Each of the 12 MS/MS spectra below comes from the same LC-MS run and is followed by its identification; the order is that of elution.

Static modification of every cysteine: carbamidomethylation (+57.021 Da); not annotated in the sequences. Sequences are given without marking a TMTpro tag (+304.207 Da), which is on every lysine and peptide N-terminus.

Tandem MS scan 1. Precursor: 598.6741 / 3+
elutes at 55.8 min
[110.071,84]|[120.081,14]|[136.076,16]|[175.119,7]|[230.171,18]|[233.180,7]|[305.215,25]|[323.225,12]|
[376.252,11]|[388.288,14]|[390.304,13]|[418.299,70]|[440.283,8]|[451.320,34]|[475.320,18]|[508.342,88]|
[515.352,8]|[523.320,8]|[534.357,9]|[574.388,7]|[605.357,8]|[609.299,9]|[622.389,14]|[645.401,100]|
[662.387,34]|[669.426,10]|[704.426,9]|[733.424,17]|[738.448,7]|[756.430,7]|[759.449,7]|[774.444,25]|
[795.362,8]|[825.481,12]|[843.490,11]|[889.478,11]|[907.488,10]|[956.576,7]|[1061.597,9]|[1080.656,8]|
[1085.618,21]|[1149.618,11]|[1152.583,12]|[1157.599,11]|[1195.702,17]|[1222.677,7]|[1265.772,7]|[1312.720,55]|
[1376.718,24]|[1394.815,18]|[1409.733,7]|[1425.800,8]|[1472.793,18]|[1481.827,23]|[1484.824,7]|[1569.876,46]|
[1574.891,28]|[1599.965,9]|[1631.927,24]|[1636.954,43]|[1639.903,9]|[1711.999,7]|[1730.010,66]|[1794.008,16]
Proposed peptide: LPM[Oxidation]ASSLEHGK (very strong)
Chemical formula: C66[13C]14H134N16[15N]4O23S | Backbone bonds with an ion: 9 of 10 | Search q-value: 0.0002
Peak assignments:
- 110.071: immonium H
- 305.215: tag ion
- 390.304: a1
- 418.299: b1
- 451.320: y1
- 508.342: y2
- 515.352: b2
- 645.401: y3
- 662.387: b3
- 669.426: b4-CH4SO
- 733.424: b4
- 756.430: y4-H2O
- 774.444: y4
- 843.490: b6-CH4SO
- 889.478: b6-H2O
- 907.488: b6
- 956.576: b7-CH4SO
- 1061.597: y7
- 1085.618: b8-CH4SO
- 1149.618: b8
- 1222.677: b9-CH4SO
- 1312.720: y10-CH4SO
- 1376.718: y10
- 1794.008: parent

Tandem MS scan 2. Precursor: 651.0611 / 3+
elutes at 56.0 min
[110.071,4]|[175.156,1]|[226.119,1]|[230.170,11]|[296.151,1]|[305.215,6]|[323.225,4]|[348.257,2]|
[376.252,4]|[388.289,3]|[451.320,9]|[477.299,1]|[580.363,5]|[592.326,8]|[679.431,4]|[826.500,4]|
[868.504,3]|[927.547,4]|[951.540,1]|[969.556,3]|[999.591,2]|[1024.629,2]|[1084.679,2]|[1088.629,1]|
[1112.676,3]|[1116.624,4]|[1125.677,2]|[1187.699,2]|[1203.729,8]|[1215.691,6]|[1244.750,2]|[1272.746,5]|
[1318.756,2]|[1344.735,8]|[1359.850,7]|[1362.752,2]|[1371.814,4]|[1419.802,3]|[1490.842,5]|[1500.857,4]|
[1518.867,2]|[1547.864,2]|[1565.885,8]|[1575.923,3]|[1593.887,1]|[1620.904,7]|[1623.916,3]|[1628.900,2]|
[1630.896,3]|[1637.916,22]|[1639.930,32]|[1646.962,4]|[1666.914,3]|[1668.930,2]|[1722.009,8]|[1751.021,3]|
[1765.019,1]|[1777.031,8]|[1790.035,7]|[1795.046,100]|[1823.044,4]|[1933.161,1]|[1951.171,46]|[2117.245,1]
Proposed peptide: ATDKTFVEK (very strong)
Chemical formula: C70[13C]21H150N14[15N]6O25 | Backbone bonds with an ion: 8 of 8 | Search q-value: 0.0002
Peak assignments:
- 305.215: tag ion
- 348.257: a1
- 376.252: b1
- 451.320: y1
- 477.299: b2
- 580.363: y2
- 592.326: b3
- 679.431: y3
- 826.500: y4
- 927.547: y5
- 1024.629: b4
- 1125.677: b5
- 1244.750: a6
- 1272.746: b6
- 1359.850: y6
- 1371.814: b7
- 1500.857: b8
- 1575.923: y8
- 1951.171: parent

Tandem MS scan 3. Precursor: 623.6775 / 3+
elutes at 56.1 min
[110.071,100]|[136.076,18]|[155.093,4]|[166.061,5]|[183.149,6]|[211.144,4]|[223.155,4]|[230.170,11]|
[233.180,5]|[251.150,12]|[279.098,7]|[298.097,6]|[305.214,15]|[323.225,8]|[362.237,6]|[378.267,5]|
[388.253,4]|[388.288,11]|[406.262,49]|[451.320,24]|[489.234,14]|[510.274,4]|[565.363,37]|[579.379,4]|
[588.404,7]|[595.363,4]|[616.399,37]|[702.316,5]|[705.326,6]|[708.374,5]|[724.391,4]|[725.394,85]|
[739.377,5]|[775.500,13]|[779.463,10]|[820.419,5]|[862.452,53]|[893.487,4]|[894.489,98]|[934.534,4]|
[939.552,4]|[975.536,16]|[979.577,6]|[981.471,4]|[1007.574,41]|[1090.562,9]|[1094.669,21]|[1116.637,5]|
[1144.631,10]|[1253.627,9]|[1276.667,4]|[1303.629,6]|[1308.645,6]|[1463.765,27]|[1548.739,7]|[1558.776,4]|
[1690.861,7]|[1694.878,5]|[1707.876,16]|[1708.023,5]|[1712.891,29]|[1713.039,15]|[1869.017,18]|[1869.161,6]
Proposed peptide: TPIYDLHCNK (very strong)
Chemical formula: C71[13C]14H135N17[15N]4O23S | Backbone bonds with an ion: 8 of 9 | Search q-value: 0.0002
Peak assignments:
- 110.071: immonium H
- 136.076: immonium Y
- 183.149: int. PI-CO
- 211.144: int. PI
- 223.155: int. LH-CO
- 251.150: int. LH
- 279.098: int. YD
- 298.097: int. HC
- 305.214: tag ion
- 378.267: a1
- 406.262: b1
- 451.320: y1
- 489.234: int. PIYD
- 565.363: y2
- 588.404: a3
- 616.399: b3
- 708.374: y3-NH3
- 725.394: y3
- 739.377: int. PIYDLH
- 779.463: b4
- 862.452: y4
- 894.489: b5
- 975.536: y5
- 979.577: a6
- 1007.574: b6
- 1090.562: y6
- 1116.637: a7
- 1144.631: b7
- 1253.627: y7
- 1463.765: y9
- 1869.017: parent

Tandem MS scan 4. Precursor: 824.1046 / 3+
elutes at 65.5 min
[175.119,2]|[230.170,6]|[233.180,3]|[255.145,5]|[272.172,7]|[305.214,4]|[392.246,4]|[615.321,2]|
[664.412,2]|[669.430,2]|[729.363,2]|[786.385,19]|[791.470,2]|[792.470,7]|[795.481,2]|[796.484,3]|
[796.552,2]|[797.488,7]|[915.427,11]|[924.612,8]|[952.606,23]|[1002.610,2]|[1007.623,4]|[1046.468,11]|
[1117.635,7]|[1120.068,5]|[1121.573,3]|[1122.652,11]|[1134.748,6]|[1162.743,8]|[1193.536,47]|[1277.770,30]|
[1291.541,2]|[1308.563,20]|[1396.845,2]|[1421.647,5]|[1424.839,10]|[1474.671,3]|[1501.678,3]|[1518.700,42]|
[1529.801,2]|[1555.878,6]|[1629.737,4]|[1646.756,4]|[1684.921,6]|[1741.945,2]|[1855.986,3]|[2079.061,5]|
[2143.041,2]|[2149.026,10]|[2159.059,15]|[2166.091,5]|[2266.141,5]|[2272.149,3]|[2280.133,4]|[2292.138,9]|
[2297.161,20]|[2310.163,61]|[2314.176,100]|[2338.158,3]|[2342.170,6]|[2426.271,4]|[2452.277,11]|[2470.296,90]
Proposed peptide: SKQPLDFMEGNQNTPR (very strong)
Chemical formula: C94[13C]14H174N26[15N]4O33S | Backbone bonds with an ion: 13 of 15 | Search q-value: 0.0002
Peak assignments:
- 175.119: y1
- 255.145: y2-NH3
- 272.172: y2
- 305.214: tag ion
- 392.246: b1
- 615.321: y5
- 729.363: y6
- 786.385: y7
- 796.552: a2
- 915.427: y8
- 924.612: a3
- 952.606: b3
- 1046.468: y9
- 1134.748: a5
- 1162.743: b5
- 1193.536: y10
- 1277.770: b6
- 1291.541: y11-NH3
- 1308.563: y11
- 1396.845: a7
- 1421.647: y12
- 1424.839: b7
- 1501.678: y13-NH3
- 1518.700: y13
- 1555.878: b8
- 1629.737: y14-NH3
- 1646.756: y14
- 1684.921: b9
- 1741.945: b10
- 1855.986: b11
- 2079.061: y15
- 2470.296: parent

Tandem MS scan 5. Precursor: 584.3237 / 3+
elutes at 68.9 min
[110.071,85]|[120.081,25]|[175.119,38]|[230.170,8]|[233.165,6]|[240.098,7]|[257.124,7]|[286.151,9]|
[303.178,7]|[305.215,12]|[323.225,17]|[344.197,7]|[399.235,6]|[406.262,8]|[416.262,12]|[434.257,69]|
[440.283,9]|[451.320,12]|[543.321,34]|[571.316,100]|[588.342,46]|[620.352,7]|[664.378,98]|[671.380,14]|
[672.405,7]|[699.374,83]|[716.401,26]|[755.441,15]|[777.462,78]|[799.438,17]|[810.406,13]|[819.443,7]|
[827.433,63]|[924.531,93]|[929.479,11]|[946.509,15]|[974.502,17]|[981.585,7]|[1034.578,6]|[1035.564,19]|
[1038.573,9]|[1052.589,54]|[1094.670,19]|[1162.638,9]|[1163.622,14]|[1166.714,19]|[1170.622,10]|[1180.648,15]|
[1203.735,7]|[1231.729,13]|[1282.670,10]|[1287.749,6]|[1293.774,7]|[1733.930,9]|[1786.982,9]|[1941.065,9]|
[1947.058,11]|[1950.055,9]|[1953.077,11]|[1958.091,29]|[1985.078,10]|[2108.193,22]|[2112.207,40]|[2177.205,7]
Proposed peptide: EHQQFITFLQR (very strong)
Chemical formula: C74[13C]7H124N20[15N]2O21 | Backbone bonds with an ion: 9 of 10 | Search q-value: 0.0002
Peak assignments:
- 110.071: immonium H
- 120.081: immonium F
- 175.119: y1
- 257.124: int. QQ
- 286.151: y2-NH3
- 303.178: y2
- 305.215: tag ion
- 399.235: y3-NH3
- 406.262: a1
- 416.262: y3
- 434.257: b1
- 543.321: a2
- 571.316: b2
- 664.378: y5
- 671.380: a3
- 699.374: b3
- 777.462: y6
- 799.438: a4
- 810.406: b4-NH3
- 827.433: b4
- 924.531: y7
- 946.509: a5
- 974.502: b5
- 1034.578: y8-H2O
- 1035.564: y8-NH3
- 1052.589: y8
- 1162.638: y9-H2O
- 1163.622: y9-NH3
- 1170.622: b7-H2O
- 1180.648: y9

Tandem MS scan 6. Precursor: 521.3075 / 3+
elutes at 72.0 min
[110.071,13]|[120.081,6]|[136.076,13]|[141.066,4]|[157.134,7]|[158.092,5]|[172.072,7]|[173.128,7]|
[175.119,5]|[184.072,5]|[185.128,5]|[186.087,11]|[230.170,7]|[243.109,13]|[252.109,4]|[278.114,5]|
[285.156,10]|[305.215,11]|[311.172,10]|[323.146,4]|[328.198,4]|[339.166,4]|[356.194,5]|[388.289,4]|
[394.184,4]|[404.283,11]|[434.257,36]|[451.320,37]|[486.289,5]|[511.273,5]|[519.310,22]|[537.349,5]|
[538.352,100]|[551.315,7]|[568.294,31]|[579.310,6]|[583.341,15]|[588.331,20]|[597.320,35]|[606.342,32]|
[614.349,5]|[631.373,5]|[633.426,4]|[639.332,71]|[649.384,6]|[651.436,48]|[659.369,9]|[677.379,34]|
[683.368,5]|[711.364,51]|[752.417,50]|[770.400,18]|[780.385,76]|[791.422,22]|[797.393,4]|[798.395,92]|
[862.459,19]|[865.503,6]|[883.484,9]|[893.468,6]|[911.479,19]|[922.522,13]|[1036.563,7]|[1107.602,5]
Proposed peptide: EYNSLLSK (very strong)
Chemical formula: C58[13C]14H118N12[15N]4O21 | Backbone bonds with an ion: 7 of 7 | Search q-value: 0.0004
Peak assignments:
- 136.076: immonium Y
- 278.114: int. YN
- 305.215: tag ion
- 434.257: b1
- 451.320: y1
- 538.352: y2
- 579.310: b2-H2O
- 597.320: b2
- 633.426: y3-H2O
- 651.436: y3
- 683.368: a3
- 711.364: b3
- 770.400: a4
- 780.385: b4-H2O
- 798.395: b4
- 883.484: a5
- 893.468: b5-H2O
- 911.479: b5

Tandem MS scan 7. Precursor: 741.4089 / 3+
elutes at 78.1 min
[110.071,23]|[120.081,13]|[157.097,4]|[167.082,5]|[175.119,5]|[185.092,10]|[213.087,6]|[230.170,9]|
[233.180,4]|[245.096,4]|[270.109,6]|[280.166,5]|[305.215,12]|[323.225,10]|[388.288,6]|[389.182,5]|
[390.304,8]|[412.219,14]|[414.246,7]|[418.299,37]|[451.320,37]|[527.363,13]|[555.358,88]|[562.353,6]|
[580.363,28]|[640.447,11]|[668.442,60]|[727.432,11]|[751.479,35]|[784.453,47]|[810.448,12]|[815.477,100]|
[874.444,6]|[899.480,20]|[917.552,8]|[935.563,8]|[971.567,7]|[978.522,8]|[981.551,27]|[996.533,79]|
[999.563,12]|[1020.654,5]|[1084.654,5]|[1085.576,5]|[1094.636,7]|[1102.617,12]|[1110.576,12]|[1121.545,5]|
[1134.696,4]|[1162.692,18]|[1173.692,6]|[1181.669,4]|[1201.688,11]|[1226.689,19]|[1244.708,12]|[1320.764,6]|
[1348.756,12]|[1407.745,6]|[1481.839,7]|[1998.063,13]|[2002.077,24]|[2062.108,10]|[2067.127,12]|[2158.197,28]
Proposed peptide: IHIM[Oxidation]PSLNPDGFEK (very strong)
Chemical formula: C88[13C]14H162N20[15N]4O28S | Backbone bonds with an ion: 12 of 13 | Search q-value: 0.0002
Peak assignments:
- 110.071: immonium H
- 120.081: immonium F
- 157.097: int. PS-CO
- 167.082: int. PS-H2O
- 185.092: int. PS
- 213.087: int. PD
- 245.096: int. M[Oxidation]P
- 270.109: int. PDG
- 305.215: tag ion
- 390.304: a1
- 412.219: int. PSLN
- 418.299: b1
- 451.320: y1
- 527.363: a2
- 555.358: b2
- 562.353: y2-H2O
- 580.363: y2
- 640.447: a3
- 668.442: b3
- 727.432: y3
- 751.479: b4-CH4SO
- 784.453: y4
- 815.477: b4
- 899.480: y5
- 935.563: b6-CH4SO
- 971.567: a6
- 978.522: y6-H2O
- 981.551: b6-H2O
- 996.533: y6
- 999.563: b6
- 1094.636: b7-H2O
- 1110.576: y7
- 1162.692: b8-CH4SO
- 1226.689: b8
- 1407.745: y10

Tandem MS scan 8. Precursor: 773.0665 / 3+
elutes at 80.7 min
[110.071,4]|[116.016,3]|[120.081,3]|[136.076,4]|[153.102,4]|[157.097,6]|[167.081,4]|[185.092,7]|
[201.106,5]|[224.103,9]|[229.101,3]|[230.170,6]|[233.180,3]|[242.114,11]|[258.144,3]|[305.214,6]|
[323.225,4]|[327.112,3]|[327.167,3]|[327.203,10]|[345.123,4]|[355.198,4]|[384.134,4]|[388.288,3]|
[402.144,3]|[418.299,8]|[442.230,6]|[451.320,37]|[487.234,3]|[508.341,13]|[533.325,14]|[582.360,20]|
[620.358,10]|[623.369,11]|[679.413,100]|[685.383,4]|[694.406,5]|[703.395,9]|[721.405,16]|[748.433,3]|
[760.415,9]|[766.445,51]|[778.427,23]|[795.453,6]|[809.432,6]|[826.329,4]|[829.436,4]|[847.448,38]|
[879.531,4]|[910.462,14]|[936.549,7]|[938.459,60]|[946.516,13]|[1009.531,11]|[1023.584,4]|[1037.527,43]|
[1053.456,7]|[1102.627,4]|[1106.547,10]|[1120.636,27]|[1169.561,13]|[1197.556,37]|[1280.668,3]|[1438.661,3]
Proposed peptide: LDSTGCVCPSGLSPMK (very strong)
Chemical formula: C85[13C]14H167N21[15N]4O31S3 | Backbone bonds with an ion: 15 of 15 | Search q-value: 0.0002
Peak assignments:
- 157.097: int. PS-CO
- 167.081: int. PS-H2O
- 185.092: int. PS
- 201.106: int. PM-CO
- 224.103: int. PSG-H2O
- 229.101: int. PM
- 242.114: int. PSG
- 258.144: int. SGL
- 305.214: tag ion
- 327.112: int. CPS-H2O
- 345.123: int. CPS
- 355.198: int. PSGL
- 402.144: int. CPSG
- 418.299: b1
- 442.230: int. PSGLS
- 451.320: y1
- 533.325: b2
- 582.360: y2
- 620.358: b3
- 679.413: y3
- 703.395: b4-H2O
- 721.405: b4
- 748.433: y4-H2O
- 760.415: b5-H2O
- 766.445: y4
- 778.427: b5
- 879.531: y5
- 910.462: a6
- 936.549: y6
- 938.459: b6
- 1009.531: a7
- 1023.584: y7
- 1037.527: b7
- 1102.627: y8-H2O
- 1120.636: y8
- 1169.561: a8
- 1197.556: b8
- 1280.668: y9
- 1438.661: b11

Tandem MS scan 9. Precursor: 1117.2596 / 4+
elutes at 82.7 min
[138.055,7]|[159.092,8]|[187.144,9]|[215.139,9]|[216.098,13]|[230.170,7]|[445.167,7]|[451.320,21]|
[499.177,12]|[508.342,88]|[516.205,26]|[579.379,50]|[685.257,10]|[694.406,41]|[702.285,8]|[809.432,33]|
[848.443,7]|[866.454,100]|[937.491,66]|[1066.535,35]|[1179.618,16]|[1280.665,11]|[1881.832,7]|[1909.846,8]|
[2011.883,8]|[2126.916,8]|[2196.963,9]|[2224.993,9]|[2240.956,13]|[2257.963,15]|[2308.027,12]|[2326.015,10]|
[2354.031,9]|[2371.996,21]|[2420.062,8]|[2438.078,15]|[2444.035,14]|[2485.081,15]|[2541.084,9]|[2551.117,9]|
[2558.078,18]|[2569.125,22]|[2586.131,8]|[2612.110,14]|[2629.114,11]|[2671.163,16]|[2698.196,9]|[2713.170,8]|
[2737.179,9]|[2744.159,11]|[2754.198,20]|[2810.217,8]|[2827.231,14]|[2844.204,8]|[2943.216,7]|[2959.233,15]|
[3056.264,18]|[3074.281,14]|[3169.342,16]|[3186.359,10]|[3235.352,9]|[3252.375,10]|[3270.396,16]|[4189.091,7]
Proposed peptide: NTDNAWMETEAVNYHDETGETMDNLTLEAGDDAGK (strong)
Chemical formula: C174[13C]14H287N45[15N]4O72S2 | Backbone bonds with an ion: 14 of 34 | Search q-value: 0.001
Peak assignments:
- 159.092: immonium W
- 187.144: int. LT-CO
- 215.139: int. LT
- 451.320: y1
- 508.342: y2
- 579.379: y3
- 694.406: y4
- 809.432: y5
- 848.443: y6-H2O
- 866.454: y6
- 937.491: y7
- 1066.535: y8
- 1179.618: y9
- 1280.665: y10
- 2612.110: b20
- 2713.170: b21
- 2844.204: b22
- 2959.233: b23
- 3056.264: b24-NH3
- 3169.342: b25-NH3
- 3186.359: b25
- 3270.396: b26-NH3

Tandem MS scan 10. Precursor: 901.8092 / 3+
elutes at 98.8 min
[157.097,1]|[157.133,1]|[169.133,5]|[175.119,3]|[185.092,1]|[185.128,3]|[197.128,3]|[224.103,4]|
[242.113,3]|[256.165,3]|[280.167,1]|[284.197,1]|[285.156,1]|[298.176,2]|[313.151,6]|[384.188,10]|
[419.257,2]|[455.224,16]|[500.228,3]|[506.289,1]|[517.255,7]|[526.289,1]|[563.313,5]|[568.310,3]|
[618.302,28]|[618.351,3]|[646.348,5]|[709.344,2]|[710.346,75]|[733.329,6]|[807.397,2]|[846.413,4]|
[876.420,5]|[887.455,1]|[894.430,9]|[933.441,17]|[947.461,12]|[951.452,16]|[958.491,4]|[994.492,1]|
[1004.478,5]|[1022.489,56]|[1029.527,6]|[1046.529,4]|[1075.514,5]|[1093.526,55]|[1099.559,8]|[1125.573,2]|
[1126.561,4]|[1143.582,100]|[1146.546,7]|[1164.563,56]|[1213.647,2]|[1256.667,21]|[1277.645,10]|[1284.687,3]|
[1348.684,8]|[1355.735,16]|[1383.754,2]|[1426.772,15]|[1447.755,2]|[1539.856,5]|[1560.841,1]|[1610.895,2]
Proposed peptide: NSGM[Oxidation]PSGAAAIAVLPVTLDTPMNR (very strong)
Chemical formula: C109[13C]7H196N30[15N]2O37S2 | Backbone bonds with an ion: 21 of 23 | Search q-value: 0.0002
Peak assignments:
- 157.097: int. PS-CO
- 157.133: int. AI-CO
- 169.133: int. PV-CO
- 175.119: y1
- 185.092: int. PS
- 185.128: int. AI
- 197.128: int. PV
- 224.103: int. PSG-H2O
- 242.113: int. PSG
- 256.165: int. AAI
- 280.167: int. PVT-H2O
- 284.197: int. IAV
- 298.176: int. PVT
- 313.151: int. PSGA
- 384.188: int. PSGAA
- 419.257: b1
- 455.224: int. PSGAAA
- 500.228: y4-NH3
- 506.289: b2
- 517.255: y4
- 526.289: int. PVTLD
- 563.313: b3
- 618.302: y5
- 646.348: b4-CH4SO
- 710.346: b4
- 733.329: y6
- 807.397: b5
- 846.413: y7
- 876.420: b6-H2O
- 887.455: b7-CH4SO
- 894.430: b6
- 933.441: b7-H2O
- 947.461: y8
- 951.452: b7
- 958.491: b8-CH4SO
- 994.492: a8
- 1004.478: b8-H2O
- 1022.489: b8
- 1029.527: b9-CH4SO
- 1046.529: y9
- 1075.514: b9-H2O
- 1093.526: b9
- 1099.559: y22(2+)
- 1125.573: y10-H2O
- 1126.561: y10-NH3
- 1143.582: y10
- 1146.546: b10-H2O
- 1164.563: b10
- 1213.647: b11-CH4SO
- 1256.667: y11
- 1277.645: b11
- 1284.687: b12-CH4SO
- 1348.684: b12
- 1355.735: y12
- 1383.754: b13-CH4SO
- 1426.772: y13
- 1447.755: b13
- 1539.856: y14
- 1560.841: b14
- 1610.895: y15

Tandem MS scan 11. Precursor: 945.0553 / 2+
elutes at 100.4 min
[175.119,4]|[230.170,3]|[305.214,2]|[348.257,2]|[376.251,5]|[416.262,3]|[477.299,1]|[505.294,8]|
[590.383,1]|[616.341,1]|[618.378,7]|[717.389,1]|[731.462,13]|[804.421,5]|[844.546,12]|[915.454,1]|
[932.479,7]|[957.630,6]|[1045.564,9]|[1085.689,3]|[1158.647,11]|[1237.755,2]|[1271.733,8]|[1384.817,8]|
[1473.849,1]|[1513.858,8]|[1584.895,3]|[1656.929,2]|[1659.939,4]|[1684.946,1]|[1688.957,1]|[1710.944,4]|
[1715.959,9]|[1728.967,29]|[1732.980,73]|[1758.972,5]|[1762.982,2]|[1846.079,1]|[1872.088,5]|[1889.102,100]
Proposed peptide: AELLLLQSTAEQLR (very strong)
Chemical formula: C77[13C]7H146N20[15N]2O26 | Backbone bonds with an ion: 11 of 13 | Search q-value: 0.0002
Peak assignments:
- 175.119: y1
- 305.214: tag ion
- 348.257: a1
- 376.251: b1
- 416.262: y3
- 477.299: a2
- 505.294: b2
- 590.383: a3
- 616.341: y5
- 618.378: b3
- 717.389: y6
- 731.462: b4
- 804.421: y7
- 844.546: b5
- 915.454: y8-NH3
- 932.479: y8
- 957.630: b6
- 1045.564: y9
- 1085.689: b7
- 1158.647: y10
- 1271.733: y11
- 1384.817: y12
- 1473.849: b11
- 1513.858: y13
- 1889.102: parent

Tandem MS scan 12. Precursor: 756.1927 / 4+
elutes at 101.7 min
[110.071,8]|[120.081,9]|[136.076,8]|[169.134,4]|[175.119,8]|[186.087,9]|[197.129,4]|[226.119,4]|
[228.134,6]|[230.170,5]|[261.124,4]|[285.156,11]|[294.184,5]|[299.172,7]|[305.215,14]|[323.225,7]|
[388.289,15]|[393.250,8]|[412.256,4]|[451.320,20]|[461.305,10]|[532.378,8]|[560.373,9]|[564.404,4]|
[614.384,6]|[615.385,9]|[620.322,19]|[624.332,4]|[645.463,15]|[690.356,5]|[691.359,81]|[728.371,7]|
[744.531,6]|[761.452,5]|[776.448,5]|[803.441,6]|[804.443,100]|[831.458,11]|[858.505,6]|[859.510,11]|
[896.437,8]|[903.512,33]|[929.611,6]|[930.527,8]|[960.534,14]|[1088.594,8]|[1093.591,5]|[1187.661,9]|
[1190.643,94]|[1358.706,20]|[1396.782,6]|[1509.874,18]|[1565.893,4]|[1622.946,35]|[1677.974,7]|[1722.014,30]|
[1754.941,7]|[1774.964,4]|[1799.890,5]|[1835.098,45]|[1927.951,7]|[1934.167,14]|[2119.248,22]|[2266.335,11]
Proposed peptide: DAEALVGQVLVKPYVSEVIVER (very strong)
Chemical formula: C125[13C]14H231N29[15N]4O40 | Backbone bonds with an ion: 15 of 21 | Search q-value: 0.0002
Peak assignments:
- 136.076: immonium Y
- 175.119: y1
- 186.087: int. GQ
- 228.134: int. QV
- 261.124: int. PY
- 285.156: int. VGQ
- 305.215: tag ion
- 532.378: int. VK
- 615.385: y5
- 620.322: b3
- 645.463: int. LVK
- 691.359: b4
- 744.531: int. VLVK
- 776.448: a5
- 804.443: b5
- 831.458: y7
- 903.512: b6
- 930.527: y8
- 960.534: b7
- 1088.594: b8
- 1093.591: y9
- 1187.661: b9
- 1190.643: y10
- 1622.946: y11
- 1722.014: y12
- 1835.098: y13
- 1934.167: y14
- 2119.248: y16

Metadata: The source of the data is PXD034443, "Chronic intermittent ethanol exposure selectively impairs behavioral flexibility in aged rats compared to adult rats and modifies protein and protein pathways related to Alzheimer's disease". organism=Rattus norvegicus. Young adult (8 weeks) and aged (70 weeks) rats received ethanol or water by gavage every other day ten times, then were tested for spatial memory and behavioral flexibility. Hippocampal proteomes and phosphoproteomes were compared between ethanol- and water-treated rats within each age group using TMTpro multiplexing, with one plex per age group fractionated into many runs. Sample conditions: material: hippocampus; time: young adult (8 weeks old at start); tmt mix: ethanol gavage and water gavage rats; fraction: 7. Protease for the digest: trypsin. MS instrument: Q Exactive HF.